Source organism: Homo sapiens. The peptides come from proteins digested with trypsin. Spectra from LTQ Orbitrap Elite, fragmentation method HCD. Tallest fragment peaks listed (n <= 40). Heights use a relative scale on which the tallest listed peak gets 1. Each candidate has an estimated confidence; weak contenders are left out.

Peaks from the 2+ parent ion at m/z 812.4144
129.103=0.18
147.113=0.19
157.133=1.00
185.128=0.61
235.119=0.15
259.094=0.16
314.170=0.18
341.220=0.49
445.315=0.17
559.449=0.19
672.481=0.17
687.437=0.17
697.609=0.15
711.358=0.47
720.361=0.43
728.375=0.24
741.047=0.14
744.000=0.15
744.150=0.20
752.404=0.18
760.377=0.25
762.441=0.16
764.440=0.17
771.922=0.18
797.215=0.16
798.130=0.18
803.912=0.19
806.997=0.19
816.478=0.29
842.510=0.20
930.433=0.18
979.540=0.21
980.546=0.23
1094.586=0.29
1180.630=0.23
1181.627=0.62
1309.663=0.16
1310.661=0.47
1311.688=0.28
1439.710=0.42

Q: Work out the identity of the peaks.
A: 129.103 (y1-H2O), 147.113 (y1), 157.133 (a2), 185.128 (b2), 259.094 (EE internal), 314.170 (b3), 445.315 (y4), 687.437 (y6), 720.361 (y12(2+)), 803.912 (precursor-NH3(2+)), 816.478 (y7), 979.540 (y8), 980.546 (y8 iso1), 1094.586 (y9), 1181.627 (y10), 1310.661 (y11), 1439.710 (y12)

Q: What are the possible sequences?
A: ALEESN(+0.98)YELEGKIK, probability 0.95

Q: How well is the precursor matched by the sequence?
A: The error is +6.3 ppm relative to the theoretical m/z of 812.4092.

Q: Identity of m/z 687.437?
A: m/z 687.437, ion y6, the last 6 residues (LEGKIK), charge 1+.

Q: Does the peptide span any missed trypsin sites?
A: 1 (after K12).